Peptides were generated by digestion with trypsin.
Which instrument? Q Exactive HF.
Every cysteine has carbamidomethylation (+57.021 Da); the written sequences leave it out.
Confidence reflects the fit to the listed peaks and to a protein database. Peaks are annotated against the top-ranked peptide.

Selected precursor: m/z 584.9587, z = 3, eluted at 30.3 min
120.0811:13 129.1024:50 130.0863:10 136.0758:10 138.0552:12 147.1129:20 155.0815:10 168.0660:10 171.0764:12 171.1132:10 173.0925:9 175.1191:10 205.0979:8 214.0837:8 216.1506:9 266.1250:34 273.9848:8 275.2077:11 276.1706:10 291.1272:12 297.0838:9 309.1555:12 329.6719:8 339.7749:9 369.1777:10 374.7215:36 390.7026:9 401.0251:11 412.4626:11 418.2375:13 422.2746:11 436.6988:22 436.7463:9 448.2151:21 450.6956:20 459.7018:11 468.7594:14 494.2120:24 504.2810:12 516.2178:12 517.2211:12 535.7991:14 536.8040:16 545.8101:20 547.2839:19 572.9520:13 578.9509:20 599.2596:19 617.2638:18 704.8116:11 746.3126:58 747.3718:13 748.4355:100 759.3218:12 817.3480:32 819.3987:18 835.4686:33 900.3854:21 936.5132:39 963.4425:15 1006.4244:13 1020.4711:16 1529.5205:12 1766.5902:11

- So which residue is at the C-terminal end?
  Lysine, i.e. K.

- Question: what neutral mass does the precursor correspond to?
  The calculation (m/z − 1.00728) × 3 returns 1751.854 Da.

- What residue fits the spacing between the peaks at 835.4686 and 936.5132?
  The difference is 101.0446, which corresponds to threonine (T), residue mass 101.0477.

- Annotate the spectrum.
  y(1) at 147.1129, y(2) at 275.2077, y(3) at 422.2746, y(6) at 748.4355, y(6)++ at 374.7215, y(7) at 835.4686, y(7)++ at 418.2375, y(8) at 936.5132, y(8)++ at 468.7594, y(9)++ at 504.2810, b(2) at 266.1250, b(4) at 516.2178, b(5) at 617.2638, b(6) at 746.3126, b(7) at 817.3480, b(8)++ at 459.7018, y(1)-H2O at 129.1024, y(1)-NH3 at 130.0863, b(5)-H2O at 599.2596, b(8)-H2O at 900.3854, b(8)-H2O++ at 450.6956, b(9)-H2O++ at 494.2120, parent-H2O+++ at 578.9509, internal-AT-H2O at 155.0815, internal-AT at 173.0925, internal-FK at 276.1706, imm(F) at 120.0811, imm(Y) at 136.0758

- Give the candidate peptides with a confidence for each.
  1. HQYSTEATSPTQFKK (prob. 0.99)

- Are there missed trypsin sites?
  1 altogether: after K14.

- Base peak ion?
  The annotation at m/z 748.4355 is y(6), which stands for the last 6 residues (PTQFKK), charge 1+.

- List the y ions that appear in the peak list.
  y1, y2, y3, y6, y7, y8 and y9.